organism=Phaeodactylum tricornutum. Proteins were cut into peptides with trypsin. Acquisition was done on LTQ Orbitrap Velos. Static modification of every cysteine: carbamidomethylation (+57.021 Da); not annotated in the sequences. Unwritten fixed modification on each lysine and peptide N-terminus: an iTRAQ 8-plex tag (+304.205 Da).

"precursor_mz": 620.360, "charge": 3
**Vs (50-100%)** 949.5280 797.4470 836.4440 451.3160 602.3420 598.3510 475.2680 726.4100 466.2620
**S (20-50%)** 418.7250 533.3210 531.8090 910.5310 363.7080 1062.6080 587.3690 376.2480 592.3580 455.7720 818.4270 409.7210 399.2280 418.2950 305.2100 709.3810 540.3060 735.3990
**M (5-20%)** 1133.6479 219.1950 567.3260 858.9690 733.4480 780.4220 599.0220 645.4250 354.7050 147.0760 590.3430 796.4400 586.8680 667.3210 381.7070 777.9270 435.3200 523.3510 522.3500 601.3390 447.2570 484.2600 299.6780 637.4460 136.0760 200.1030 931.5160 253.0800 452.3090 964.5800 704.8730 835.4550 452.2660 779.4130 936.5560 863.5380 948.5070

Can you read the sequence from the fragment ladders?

The precursor m/z of 620.360 at charge 3+ translates to a neutral mass of 1858.058 Da.

Take water plus a proton (19.018) as the start and read the y series from the C-terminus:
y1 451.3160: +432.2982 = K(+304.21)
y2 598.3510: +147.0350 = M(+15.99)
y3 726.4100: +128.0590 = Q
y4 797.4470: +71.0370 = A
y5 910.5310: +113.0840 = L/I
The gap from the last y ion to the whole peptide (MH+) is 948.53, which corresponds to an unresolved gap

b series read N-terminus first; origin at a proton (1.007):
b1 376.2480: +375.2407 = A with the terminal +304.21
b? 735.3990: +359.1510 = an unresolved gap
b? 836.4440: +101.0450 = T
b? 949.5280: +113.0840 = L/I
b? 1062.6080: +113.0800 = L/I
b? 1133.6479: +71.0399 = A
Mass difference, last b ion to MH+ minus H2O: 707.41 = an unresolved gap

So far the sequence reads A[359.1510]TLLAQM(+15.99)K, with masses in place of the unread parts. L is written for L/I.

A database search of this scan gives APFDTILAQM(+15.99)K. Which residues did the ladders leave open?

PFD weighs 359.148, for the gap of 359.1510.
Its calculated mass is 1858.048 Da, and the precursor gives 1858.058.

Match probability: 99%
Identified fragments: internal AQ = 200.1030, y_2++ = 299.6780, cleaved tag = 305.2100, y_3++ = 363.7080, b_1+ = 376.2480, y_4++ = 399.2280, y_5-NH3++ = 447.2570, y_1+ = 451.3160, y_5++ = 455.7720, y_2+ = 598.3510, precursor-CH4SO+++ = 599.0220, y_3-NH3+ = 709.3810, y_3+ = 726.4100, y_4-CH4SO+ = 733.4480, b_4+ = 735.3990, y_4-NH3+ = 780.4220, y_4+ = 797.4470, b_5-H2O+ = 818.4270, b_5+ = 836.4440, y_5+ = 910.5310, b_6-H2O+ = 931.5160, b_6+ = 949.5280, b_7+ = 1062.6080, b_8+ = 1133.6479